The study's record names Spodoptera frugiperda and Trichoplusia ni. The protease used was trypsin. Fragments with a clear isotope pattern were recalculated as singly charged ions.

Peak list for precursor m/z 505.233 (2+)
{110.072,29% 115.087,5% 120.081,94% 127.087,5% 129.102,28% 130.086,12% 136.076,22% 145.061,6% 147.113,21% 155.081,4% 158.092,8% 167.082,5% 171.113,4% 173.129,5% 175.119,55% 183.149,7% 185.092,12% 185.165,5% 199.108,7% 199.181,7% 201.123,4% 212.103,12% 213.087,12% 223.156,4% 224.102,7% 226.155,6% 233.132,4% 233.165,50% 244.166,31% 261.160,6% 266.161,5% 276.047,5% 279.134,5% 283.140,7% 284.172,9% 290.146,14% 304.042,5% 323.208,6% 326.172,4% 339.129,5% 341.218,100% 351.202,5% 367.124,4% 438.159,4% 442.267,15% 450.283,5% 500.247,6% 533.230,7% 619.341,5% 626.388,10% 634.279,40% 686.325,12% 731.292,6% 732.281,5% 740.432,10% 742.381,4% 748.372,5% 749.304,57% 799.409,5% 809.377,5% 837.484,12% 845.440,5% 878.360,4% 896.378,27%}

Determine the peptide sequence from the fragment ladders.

The precursor has m/z 505.233 and charge 2+, which gives a neutral mass of 1008.451 Da.

y ladder from the C-terminus, baseline water + proton = 19.018:
y1 175.119: +156.101 = R
y2 290.146: +115.027 = D
y4 533.230: +243.084 = a gap consistent with D + Q, or E + N, or G + W
y5 634.279: +101.049 = T
y6 749.304: +115.025 = D
y7 896.378: +147.074 = F
The gap from the last y ion to the whole peptide (MH+) is 113.08, which corresponds to L/I

Combined: LFDT{243.084}DR. These steps give only the mass of each gap. L = Leu or Ile.

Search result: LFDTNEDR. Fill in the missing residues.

243.084: NE, 243.086 by calculation
Calculated mass 1008.451 Da; observed 1008.451 Da.

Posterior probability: 0.99
What each peak is: {"120.08": "imm(F)", "158.09": "y1-NH3", "175.12": "y1", "233.17": "a2", "261.16": "b2", "290.15": "y2", "533.23": "y4", "634.28": "y5", "731.29": "y6-H2O", "732.28": "y6-NH3", "749.30": "y6", "878.36": "y7-H2O", "896.38": "y7"}